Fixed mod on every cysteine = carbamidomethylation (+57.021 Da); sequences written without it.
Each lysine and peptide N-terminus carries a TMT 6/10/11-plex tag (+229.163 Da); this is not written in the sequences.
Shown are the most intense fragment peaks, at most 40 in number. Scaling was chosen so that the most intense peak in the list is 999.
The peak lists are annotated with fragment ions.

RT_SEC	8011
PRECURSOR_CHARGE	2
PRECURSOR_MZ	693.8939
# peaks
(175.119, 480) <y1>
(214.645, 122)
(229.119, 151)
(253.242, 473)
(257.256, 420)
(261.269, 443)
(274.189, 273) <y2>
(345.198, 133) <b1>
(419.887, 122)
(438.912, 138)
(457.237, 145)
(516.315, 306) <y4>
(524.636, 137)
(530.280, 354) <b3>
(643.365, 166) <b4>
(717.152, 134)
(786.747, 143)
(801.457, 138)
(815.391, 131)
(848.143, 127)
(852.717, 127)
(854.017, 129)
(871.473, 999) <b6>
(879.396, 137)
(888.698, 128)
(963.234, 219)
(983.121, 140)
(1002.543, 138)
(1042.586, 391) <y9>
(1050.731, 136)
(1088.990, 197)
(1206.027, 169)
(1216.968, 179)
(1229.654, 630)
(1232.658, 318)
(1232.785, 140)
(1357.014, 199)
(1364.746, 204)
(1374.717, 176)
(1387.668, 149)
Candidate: DGQLLDIEVR, probability 0.99
Elemental formula: C57[13C]4H104N15[15N]O20
Theoretical neutral mass: 1385.7717 Da
Backbone bonds with an ion: 6 of 9
Measured neutral mass: 1385.773 Da

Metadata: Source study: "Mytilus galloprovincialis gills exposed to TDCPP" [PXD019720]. Source species: Mytilus galloprovincialis. Sample conditions: run type: fraction series; material: gills; mixed conditions: control, solvent control (acetone) and TDCPP 10 µg/L at 7 and 28 days; extract: high pH reversed-phase peptide fraction; fraction: fraction 2. Digestion enzyme: trypsin. Tandem mass spectra were obtained on LTQ Orbitrap Elite.